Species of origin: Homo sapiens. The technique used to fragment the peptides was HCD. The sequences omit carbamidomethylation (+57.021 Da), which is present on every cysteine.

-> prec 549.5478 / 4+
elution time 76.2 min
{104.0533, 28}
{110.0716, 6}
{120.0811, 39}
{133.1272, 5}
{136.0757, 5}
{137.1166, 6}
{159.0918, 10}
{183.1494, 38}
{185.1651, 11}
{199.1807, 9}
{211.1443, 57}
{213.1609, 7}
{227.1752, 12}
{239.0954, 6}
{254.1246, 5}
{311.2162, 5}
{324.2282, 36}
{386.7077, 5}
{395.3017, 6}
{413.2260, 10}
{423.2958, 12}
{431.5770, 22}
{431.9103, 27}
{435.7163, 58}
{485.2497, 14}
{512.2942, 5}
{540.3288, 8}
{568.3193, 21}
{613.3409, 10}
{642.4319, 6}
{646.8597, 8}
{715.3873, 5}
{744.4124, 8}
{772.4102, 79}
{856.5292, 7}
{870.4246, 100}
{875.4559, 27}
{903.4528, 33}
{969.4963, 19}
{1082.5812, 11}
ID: NRPSLFGMPLIVPCTVHTR
Confidence in the match: confident, 99%
Modifications: only the fixed ones; Molecular formula: C97H159N29O25S2; Cleavages seen: 10 of 18; Measured neutral mass: 2194.162 Da; Residues the ladder does not order: N1-L5, P9-L10, P13-C14, H17-R19
Peak annotations: y7 (870.4246), b7 (772.4102), y7 2+ (435.7163), PL internal (211.1443), imm. F (120.0811), PL-CO internal (183.1494), PLI internal (324.2282), b8 (903.4528), imm. M (104.0533), a8 (875.4559), y11 3+ 13C (431.9103), y11 3+ (431.5770), b5 (568.3193), y8 (969.4963), y8 2+ (485.2497), PLIV internal (423.2958), LI internal (227.1752), IV-CO internal (185.1651), y9 (1082.5812), y3 (413.2260), y5 (613.3409), LI-CO internal (199.1807), y11 2+ (646.8597), a7 (744.4124), a5 (540.3288), IV internal (213.1609), imm. H (110.0716), b7 2+ (386.7077), b6 (715.3873), y4 (512.2942), b2-NH3 (254.1246)